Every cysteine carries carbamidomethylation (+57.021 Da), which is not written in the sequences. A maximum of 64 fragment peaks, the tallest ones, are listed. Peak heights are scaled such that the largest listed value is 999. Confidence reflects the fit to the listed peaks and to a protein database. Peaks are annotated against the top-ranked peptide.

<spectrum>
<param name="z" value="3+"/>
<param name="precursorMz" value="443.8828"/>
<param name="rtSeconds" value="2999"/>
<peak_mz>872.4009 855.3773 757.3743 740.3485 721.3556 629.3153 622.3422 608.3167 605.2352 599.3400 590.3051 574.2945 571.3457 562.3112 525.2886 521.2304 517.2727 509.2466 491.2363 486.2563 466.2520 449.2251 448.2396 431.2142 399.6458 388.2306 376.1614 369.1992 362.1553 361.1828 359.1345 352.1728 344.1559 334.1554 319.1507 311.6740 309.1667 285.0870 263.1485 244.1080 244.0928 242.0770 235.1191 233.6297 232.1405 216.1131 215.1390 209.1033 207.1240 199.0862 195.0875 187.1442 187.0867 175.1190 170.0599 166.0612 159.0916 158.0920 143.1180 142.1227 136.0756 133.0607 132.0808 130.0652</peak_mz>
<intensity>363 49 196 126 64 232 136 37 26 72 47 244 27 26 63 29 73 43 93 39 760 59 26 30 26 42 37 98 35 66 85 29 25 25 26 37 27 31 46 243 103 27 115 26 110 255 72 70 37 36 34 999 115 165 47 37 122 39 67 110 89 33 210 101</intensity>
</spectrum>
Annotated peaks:
m/z 175.1190: y1
m/z 232.1405: y2
m/z 369.1992: y3
m/z 466.2520: y4
m/z 233.6297: y4^2
m/z 629.3153: y5
m/z 757.3743: y6
m/z 872.4009: y7
m/z 215.1390: b2
m/z 158.0920: y1-NH3
m/z 352.1728: y3-NH3
m/z 448.2396: y4-H2O
m/z 449.2251: y4-NH3
m/z 740.3485: y6-NH3
m/z 855.3773: y7-NH3
m/z 521.2304: y8-NH3^2
m/z 187.1442: a2
m/z 195.0875: HG internal
m/z 207.1240: PH-CO internal
m/z 216.1131: GW-CO internal
m/z 235.1191: PH internal
m/z 244.0928: DQ internal
m/z 244.1080: GW internal
m/z 359.1345: GWD internal
m/z 136.0756: Y immonium
m/z 159.0916: W immonium
First choice: TIGWDQYPHGR (confidence 0.99)
Molecular formula: C60H84N18O17; Calculated mass: 1328.6262 Da; Mass error: +0.3 ppm; Backbone bonds with an ion: 8 of 10; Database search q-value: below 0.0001; Species: Cajanus cajan; Order not shown by the fragments: T1-I2, G3-W4
Another precursor seems to contribute: AHGGVSVFGGVGER, charge 3, m/z 443.56; its peaks: b2 209.1033, y3 361.1828, b6 509.2466, y5 517.2727, y6 574.2945, b7 608.3167

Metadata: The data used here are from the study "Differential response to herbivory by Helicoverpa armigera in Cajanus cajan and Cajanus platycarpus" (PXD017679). Derived from Cajanus cajan. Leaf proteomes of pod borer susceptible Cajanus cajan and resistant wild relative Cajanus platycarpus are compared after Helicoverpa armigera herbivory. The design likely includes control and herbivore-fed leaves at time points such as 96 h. Proteins were cut into peptides with trypsin. Spectra were acquired on Q Exactive HF.